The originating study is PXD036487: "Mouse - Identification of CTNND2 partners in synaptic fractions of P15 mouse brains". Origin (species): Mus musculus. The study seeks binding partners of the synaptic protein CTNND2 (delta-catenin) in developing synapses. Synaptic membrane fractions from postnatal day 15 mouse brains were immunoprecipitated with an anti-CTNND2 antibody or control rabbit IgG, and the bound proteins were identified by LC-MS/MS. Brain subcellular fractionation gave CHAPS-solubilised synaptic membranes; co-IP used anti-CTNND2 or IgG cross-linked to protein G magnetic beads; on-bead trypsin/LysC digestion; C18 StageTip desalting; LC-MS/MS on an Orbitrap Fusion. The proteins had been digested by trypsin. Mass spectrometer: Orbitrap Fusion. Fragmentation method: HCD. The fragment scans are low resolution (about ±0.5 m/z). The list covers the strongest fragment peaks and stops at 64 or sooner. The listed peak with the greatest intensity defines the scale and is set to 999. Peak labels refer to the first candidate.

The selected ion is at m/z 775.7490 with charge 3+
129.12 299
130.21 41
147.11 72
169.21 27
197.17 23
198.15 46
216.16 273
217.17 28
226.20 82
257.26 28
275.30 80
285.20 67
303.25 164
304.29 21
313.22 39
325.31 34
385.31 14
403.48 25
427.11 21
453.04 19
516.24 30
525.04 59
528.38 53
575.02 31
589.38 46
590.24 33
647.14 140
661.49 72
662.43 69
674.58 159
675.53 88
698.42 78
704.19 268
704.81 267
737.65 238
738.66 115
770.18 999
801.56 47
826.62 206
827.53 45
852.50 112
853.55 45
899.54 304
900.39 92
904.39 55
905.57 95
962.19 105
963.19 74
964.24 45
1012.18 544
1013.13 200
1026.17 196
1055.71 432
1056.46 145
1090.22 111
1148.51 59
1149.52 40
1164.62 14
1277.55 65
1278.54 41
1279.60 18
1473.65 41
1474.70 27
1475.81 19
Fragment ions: no assignments
Best candidate: unidentified